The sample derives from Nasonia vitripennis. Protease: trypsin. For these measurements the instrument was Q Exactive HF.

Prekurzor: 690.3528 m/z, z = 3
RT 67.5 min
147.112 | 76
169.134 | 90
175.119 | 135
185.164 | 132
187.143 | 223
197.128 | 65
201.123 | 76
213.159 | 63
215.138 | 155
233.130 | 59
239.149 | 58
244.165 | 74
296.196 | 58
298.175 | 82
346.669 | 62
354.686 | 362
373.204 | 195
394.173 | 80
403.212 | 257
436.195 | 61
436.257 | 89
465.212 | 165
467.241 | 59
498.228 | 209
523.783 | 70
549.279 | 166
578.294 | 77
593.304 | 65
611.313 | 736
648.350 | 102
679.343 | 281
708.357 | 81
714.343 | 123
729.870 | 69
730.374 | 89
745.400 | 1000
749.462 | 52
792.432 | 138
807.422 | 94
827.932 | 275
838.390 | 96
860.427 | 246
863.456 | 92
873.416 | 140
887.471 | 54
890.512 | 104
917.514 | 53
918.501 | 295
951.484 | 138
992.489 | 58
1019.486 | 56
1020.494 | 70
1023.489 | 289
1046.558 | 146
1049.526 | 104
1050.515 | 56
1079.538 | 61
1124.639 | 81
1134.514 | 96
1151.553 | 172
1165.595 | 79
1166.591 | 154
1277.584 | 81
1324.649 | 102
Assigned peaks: {"175.12": "y(1)", "436.20": "y(3)", "549.28": "y(4)", "648.35": "y(5)", "745.40": "y(6)", "373.20": "y(6)++", "860.43": "y(7)", "1023.49": "y(8)", "1151.55": "y(9)", "729.87": "y(12)++", "498.23": "b(4)", "611.31": "b(5)", "354.69": "b(6)++", "403.21": "b(7)++", "918.50": "b(8)", "1046.56": "b(9)", "523.78": "b(9)++", "1324.65": "b(11)", "1134.51": "y(9)-NH3", "593.30": "b(5)-H2O", "890.51": "a(8)", "169.13": "internal PV-CO", "185.16": "internal VL-CO", "197.13": "internal PV", "213.16": "internal VL", "436.26": "internal PPIQ", "714.34": "internal PPIQYD", "730.37": "y(12)++ 13C"}
Best match: ERPDLPPIQYDPVLC[Carbamidomethyl]TR, confident
Modified residues: carbamidomethylation on C15
Monoisotopic mass: 2068.0412 Da
Mass error: -2.2 ppm
Bond coverage: 12 of 16
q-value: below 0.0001
Source protein: Protein transport protein SEC23 (100114786, A0A7M7GDQ9)
Taxon: Nasonia vitripennis
Order taken from the database: E1-D4, C15-T16